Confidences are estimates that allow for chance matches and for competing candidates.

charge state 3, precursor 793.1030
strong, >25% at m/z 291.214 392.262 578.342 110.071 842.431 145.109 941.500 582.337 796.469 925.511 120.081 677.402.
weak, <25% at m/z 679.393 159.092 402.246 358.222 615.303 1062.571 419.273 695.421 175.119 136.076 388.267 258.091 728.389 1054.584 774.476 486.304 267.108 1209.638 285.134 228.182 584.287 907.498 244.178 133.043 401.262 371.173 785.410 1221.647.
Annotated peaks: y1 +K[iTRAQ4plex] 291.21 | y2 +Q 419.27 | y3 +Y 582.34 | y4 +L 695.42 | y5 +T 796.47 | y6 +E 925.51 | y7 +H 1062.57 | y8 +F 1209.64 | b1 +[iTRAQ4plex]-V 244.18 | b2 +N 358.22 | b4 +PC[Carbamidomethyl] 615.30 | b5 +I 728.39 | b6 +G 785.41 | b7 +G 842.43 | b8 +V 941.50 | b9 +I 1054.58 | y2-H2O 401.26 | y2-NH3 402.25 | y6-H2O 907.50 | int PC[Carbamidomethyl] 258.09 | int HE 267.11 | int FH 285.13 | int PC[Carbamidomethyl]I 371.17 | int PC[Carbamidomethyl]IGGV 584.29 | imm(H) 110.07 | imm(F) 120.08 | imm(C(cam)) 133.04 | imm(Y) 136.08 | intact tag 145.11
Sequence: [iTRAQ4plex]-VNPC[Carbamidomethyl]IGGVILFHETLYQK[iTRAQ4plex] via the M+1 peak
Chance of being right: 0.90
PTMs: an iTRAQ 4-plex tag on the N-terminus, carbamidomethylation on C4 and an iTRAQ 4-plex tag on K18 | Molecular formula: C104[13C]6H174N26[15N]2O28S | Measured neutral mass: 2376.287 Da (M+1 peak) | Order not fixed by the main ion series: P3-C4

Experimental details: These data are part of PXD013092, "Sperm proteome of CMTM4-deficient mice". Species sampled: Mus musculus. Experimental condition: material: sperm; itraq mix: Cmtm4 knockout and wild type. Cleaved with trypsin. Acquisition was done on Q Exactive.